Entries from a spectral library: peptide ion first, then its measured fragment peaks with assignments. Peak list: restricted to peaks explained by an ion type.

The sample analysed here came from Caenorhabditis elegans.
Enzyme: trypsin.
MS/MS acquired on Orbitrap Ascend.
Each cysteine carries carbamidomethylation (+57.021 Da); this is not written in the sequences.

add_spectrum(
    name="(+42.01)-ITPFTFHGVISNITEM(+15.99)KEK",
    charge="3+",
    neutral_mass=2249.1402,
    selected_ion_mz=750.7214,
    peak_list=[
    (120.0807,17,"imm. F"),
    (128.1071,23,"a1"),
    (129.1026,10,"y1-H2O"),
    (257.1492,14,"b2"),
    (665.3401,100,"y17+++"),
    (699.0229,55,"y18+++"),
    (717.3777,11,"y6-CH4SO"),
    (744.7161,16,"parent-H2O+++"),
    (781.3771,32,"y6"),
    (824.9204,9,"y14++"),
    (875.4453,22,"y15++"),
    (948.9796,16,"y16++"),
    (965.5089,15,"y17-CH4SO++"),
    (966.0062,22,"y17-CH4SO++ 13C"),
    (988.5028,9,"y17-H2O++"),
    (989.0028,13,"y17-NH3++"),
    (997.5052,97,"y17++"),
    (1008.4958,12,"y8"),
    (1048.0325,13,"y18++"),
    (1048.5283,21,"y18++ 13C"),
    (1095.5309,13,"y9"),
    (1364.7177,13,"y12")
]
)
Match probability: 85%

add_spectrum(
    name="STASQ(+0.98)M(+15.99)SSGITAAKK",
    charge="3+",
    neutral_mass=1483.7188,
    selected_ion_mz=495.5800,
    peak_list=[
    (129.1022,12,"y1-H2O"),
    (143.0815,34,"int AA"),
    (147.1129,5,"y1"),
    (161.0920,39,"a2"),
    (171.0764,28,"b2-H2O"),
    (189.0870,35,"b2"),
    (242.1133,16,"b3-H2O"),
    (275.2081,7,"y2"),
    (346.2449,8,"y3"),
    (417.2816,10,"y4"),
    (489.5778,21,"parent-H2O+++"),
    (505.2712,14,"y10++"),
    (518.3295,27,"y5"),
    (560.7867,11,"y11-H2O++"),
    (569.7932,9,"y11++"),
    (581.3100,6,"y12-CH4SO++"),
    (604.3021,5,"y12-H2O++"),
    (613.3095,44,"y12++"),
    (616.8298,18,"y13-CH4SO++"),
    (631.4136,5,"y6"),
    (639.8230,14,"y13-H2O++"),
    (648.8285,100,"y13++"),
    (688.4352,24,"y7"),
    (699.3506,6,"y14++"),
    (775.4671,17,"y8"),
    (862.4989,24,"y9"),
    (945.5332,5,"y10-CH4SO"),
    (1009.5360,11,"y10")
]
)
Match probability: 99%